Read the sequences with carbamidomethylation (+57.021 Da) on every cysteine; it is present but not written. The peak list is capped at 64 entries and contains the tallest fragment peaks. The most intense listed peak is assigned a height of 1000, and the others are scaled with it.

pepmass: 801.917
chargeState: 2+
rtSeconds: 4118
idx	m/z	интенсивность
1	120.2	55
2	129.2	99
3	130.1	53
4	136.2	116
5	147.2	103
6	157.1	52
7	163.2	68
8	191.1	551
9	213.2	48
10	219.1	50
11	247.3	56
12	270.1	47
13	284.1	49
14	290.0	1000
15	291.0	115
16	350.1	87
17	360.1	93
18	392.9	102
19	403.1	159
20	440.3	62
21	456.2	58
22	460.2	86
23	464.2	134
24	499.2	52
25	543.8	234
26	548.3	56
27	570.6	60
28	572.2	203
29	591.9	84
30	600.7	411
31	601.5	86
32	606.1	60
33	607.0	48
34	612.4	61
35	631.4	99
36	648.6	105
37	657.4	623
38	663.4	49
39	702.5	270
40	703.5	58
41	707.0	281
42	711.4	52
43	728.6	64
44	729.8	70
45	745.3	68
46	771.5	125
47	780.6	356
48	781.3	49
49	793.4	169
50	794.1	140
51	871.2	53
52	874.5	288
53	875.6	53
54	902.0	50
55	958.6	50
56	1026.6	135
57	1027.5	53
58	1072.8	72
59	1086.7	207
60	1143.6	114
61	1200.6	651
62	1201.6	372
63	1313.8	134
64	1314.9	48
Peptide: [+43.0058]-FVIGGPDGDAGLTGRK
Match probability: 90%
Other possibilities: -
Modified residues: carbamylation on the N-terminus
Formula: C69H111N21O23
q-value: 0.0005
Protein match: S-adenosylmethionine synthase (metK, A9W731)
Measured neutral mass: 1601.819 Da
Annotation: 147.2 (y1), 360.1 (y3), 631.4 (y6), 702.5 (y7), 874.5 (y9), 1086.7 (y11), 543.8 (y11(2+)), 1143.6 (y12), 572.2 (y12(2+)), 1200.6 (y13), 600.7 (y13(2+)), 1313.8 (y14), 657.4 (y14(2+)), 707.0 (y15(2+)), 191.1 (b1), 290.0 (b2), 403.1 (b3), 460.2 (b4), 129.2 (y1-H2O), 591.9 (y13-H2O(2+)), 648.6 (y14-H2O(2+)), 499.2 (b5-H2O), 711.4 (b7-H2O), 163.2 (a1), 120.2 (F immonium), 703.5 (y7 M+1), 875.6 (y9 M+1), 1201.6 (y13 M+1), 1314.9 (y14 M+1)

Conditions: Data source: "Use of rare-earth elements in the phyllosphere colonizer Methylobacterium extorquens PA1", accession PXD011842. This sample is of Methylorubrum extorquens PA1 origin. Conditions of this sample: strain: PA1; material: bacterial cells. Proteins were subjected to digestion with trypsin. Data were collected with HCD fragmentation on Orbitrap Fusion. Expect fragment mass errors of up to 0.5 m/z.